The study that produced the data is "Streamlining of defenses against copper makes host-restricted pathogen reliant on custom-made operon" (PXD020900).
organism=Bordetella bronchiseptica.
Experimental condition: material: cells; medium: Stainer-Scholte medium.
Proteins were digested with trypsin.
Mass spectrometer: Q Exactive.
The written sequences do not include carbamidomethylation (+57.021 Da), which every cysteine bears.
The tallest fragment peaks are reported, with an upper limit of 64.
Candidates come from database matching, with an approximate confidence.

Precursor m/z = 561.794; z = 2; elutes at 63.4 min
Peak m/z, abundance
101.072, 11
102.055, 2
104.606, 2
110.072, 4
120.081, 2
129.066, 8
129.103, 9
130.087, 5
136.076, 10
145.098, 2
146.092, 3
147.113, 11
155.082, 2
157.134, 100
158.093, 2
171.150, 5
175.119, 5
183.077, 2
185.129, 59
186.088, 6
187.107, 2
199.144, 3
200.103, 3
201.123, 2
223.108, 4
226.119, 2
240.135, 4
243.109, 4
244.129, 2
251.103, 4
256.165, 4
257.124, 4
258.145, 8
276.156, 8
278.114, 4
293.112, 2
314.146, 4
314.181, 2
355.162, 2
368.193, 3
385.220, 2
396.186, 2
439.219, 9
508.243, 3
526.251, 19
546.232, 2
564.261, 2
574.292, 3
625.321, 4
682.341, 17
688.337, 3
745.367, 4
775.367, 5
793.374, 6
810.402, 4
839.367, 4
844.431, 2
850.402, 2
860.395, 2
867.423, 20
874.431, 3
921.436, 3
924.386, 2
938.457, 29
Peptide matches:
  ALAGQGVSYEK | 99%
Mods: none
Protein match: VI polysaccharide biosynthesis protein VipB/tviC (vipB_2, A0ABR4RJ59)
Protein positions: 281-291
Organism: Bordetella bronchiseptica
Precursor neutral mass: 1121.573 Da
Interpreted peaks: 147.113 is y1, 276.156 is y2, 439.219 is y3, 526.251 is y4, 625.321 is y5, 682.341 is y6, 810.402 is y7, 867.423 is y8, 938.457 is y9, 185.129 is b2, 256.165 is b3, 129.103 is y1-18, 130.087 is y1-17, 258.145 is y2-18, 508.243 is y4-18, 793.374 is y7-17, 850.402 is y8-17, 921.436 is y9-17, 157.134 is a2, 129.066 is internal AG, 158.093 is internal GQ-28, 186.088 is internal GQ, 187.107 is internal VS, 223.108 is internal SY-28, 226.119 is internal GVS-18, 243.109 is internal GQG, 244.129 is internal GVS, 251.103 is internal SY, 257.124 is internal AGQ, 293.112 is internal YE, 314.146 is internal AGQG, 101.072 is immonium Q, 102.055 is immonium E, 136.076 is immonium Y